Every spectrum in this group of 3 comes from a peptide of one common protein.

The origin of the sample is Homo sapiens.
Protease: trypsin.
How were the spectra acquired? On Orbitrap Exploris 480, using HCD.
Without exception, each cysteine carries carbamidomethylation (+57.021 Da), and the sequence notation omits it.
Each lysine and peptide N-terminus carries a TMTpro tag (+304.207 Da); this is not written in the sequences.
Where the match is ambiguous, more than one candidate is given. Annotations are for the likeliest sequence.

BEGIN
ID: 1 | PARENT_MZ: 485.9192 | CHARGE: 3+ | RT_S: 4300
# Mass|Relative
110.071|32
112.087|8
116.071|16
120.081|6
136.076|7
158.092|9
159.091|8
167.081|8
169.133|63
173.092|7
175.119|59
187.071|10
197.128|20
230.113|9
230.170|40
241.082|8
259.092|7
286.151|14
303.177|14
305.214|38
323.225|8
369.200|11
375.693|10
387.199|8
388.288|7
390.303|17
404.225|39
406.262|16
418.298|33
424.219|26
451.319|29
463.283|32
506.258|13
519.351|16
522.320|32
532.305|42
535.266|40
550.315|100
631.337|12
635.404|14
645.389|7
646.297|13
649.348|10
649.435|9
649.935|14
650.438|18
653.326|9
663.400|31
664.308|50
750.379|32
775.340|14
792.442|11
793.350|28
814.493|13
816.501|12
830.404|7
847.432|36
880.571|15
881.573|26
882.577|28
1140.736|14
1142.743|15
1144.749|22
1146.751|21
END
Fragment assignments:
mz,ion
175.119,y(1) +R
303.177,y(2) +Q
404.225,y(3) +T
535.266,y(4) +M
664.308,y(5) +E
793.350,y(6) +E
406.262,b(1) +T
463.283,b(2) +G
550.315,b(3) +S
663.400,b(4) +L
792.442,b(5) +E
158.092,y(1)-17
286.151,y(2)-17
387.199,y(3)-17
646.297,y(5)-18
775.340,y(6)-18
532.305,b(3)-18
645.389,b(4)-18
522.320,a(3)
635.404,a(4)
230.113,internal TQ
241.082,internal EE-18
259.092,internal EE
112.087,R-17 immonium
305.214,whole tag
Hits:
* TGSLEEMTQR	0.99

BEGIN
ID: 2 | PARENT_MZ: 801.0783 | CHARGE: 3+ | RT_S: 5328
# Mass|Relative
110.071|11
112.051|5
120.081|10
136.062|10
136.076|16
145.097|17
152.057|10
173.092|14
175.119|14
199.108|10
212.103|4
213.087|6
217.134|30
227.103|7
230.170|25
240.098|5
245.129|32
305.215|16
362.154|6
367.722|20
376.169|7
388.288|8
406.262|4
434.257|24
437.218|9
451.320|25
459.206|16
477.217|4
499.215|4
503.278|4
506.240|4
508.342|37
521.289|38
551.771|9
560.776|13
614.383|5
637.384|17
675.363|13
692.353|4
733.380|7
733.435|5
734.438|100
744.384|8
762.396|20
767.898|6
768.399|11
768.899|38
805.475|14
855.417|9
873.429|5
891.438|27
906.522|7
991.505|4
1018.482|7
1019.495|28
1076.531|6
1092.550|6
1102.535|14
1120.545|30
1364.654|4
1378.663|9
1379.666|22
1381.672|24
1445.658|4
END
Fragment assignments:
mz,ion
451.320,y(1) +K
508.342,y(2) +G
637.384,y(3) +E
734.438,y(4) +P
367.722,y(4)^2+
805.475,y(5) +A
906.522,y(6) +T
434.257,b(1) +E
521.289,b(2) +S
675.363,b(4) +PG
762.396,b(5) +S
891.438,b(6) +E
1019.495,b(7) +Q
1120.545,b(8) +T
1364.654,b(10) +PF
855.417,y(13)-17^2+
503.278,b(2)-18
744.384,b(5)-18
873.429,b(6)-18
1102.535,b(8)-18
406.262,a(1)
991.505,a(7)
1092.550,a(8)
145.097,internal TA-28
173.092,internal TA
199.108,internal TP
217.134,internal PF-28
227.103,internal PE
245.129,internal PF
376.169,internal PFM
477.217,internal TPFM
499.215,internal PGSEQ
120.081,F immonium
305.215,whole tag
Hits:
* ESPGSEQTPFMTAPEGK	0.99

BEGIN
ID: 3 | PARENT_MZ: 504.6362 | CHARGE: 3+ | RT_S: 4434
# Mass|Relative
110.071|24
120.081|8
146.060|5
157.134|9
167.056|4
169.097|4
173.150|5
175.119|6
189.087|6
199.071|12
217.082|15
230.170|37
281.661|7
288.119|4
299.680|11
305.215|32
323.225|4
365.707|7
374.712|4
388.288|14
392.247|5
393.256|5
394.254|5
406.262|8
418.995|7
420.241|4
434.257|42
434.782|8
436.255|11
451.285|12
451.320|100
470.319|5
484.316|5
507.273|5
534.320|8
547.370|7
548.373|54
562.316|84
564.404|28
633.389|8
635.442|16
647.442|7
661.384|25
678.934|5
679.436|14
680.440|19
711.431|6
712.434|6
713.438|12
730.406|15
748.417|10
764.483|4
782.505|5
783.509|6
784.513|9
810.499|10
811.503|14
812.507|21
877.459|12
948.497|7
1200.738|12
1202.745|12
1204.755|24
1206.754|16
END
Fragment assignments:
mz,ion
451.320,y(1) +K
564.404,y(2) +I
635.442,y(3) +A
764.483,y(4) +E
434.257,b(1) +E
562.316,b(2) +Q
661.384,b(3) +V
748.417,b(4) +S
877.459,b(5) +E
948.497,b(6) +A
730.406,b(4)-18
406.262,a(1)
534.320,a(2)
633.389,a(3)
189.087,internal SE-28
199.071,internal SE-18
217.082,internal SE
288.119,internal SEA
305.215,whole tag
Hits:
* EQVSEAIK	0.99

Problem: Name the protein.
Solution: Microtubule-actin cross-linking factor 1, isoforms 1/2/3/4/5 (MACF1, Q9UPN3).